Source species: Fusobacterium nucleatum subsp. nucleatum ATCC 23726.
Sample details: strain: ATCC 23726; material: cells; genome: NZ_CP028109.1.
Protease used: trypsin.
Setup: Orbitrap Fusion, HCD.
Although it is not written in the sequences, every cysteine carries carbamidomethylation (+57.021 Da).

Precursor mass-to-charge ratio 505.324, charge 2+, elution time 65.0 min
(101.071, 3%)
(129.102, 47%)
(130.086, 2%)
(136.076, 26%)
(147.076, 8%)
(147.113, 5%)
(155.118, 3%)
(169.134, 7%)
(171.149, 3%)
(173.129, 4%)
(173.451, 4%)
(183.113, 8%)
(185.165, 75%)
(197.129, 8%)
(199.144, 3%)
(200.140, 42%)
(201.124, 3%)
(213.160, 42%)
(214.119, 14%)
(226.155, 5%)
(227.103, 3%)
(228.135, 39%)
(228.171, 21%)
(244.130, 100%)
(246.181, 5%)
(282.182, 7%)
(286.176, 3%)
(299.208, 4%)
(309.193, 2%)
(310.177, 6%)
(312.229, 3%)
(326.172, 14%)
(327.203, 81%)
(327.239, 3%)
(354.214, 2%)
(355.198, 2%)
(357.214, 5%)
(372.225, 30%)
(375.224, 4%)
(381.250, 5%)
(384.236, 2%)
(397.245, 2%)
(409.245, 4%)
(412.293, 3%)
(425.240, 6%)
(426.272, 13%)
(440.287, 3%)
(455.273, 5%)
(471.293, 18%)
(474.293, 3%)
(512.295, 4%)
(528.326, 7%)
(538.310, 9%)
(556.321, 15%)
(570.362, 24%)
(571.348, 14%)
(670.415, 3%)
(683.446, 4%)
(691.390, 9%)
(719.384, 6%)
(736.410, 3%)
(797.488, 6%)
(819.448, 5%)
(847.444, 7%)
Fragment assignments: 101.071 Q immonium, 147.076 y1, 171.149 int(VV-CO), 185.165 a2, 199.144 int(VV), 200.140 int(NI-CO), 213.160 b2, 214.119 int(VN), 226.155 int(KP), 227.103 y2-NH3, 228.135 int(NI), 228.171 int(VK), 244.130 y2, 299.208 a3, 309.193 b3-H2O, 310.177 b3-NH3, 312.229 int(IVV), 327.203 b3, 327.239 int(VVK), 354.214 y3-H2O, 355.198 y3-NH3, 372.225 y3, 412.293 a4, 426.272 int(VNIV), 440.287 b4, 471.293 y4, 570.362 y5, 683.446 y6, 797.488 y7
Best match: IVNIVVKPQ (confident)
Share of listed intensity explained: 68% | Source protein: Leucine--tRNA ligase (leuS, Q8RIQ3) | Residues: 851-859 | Protein's organism: Fusobacterium nucleatum | Observed mass: 1008.633 Da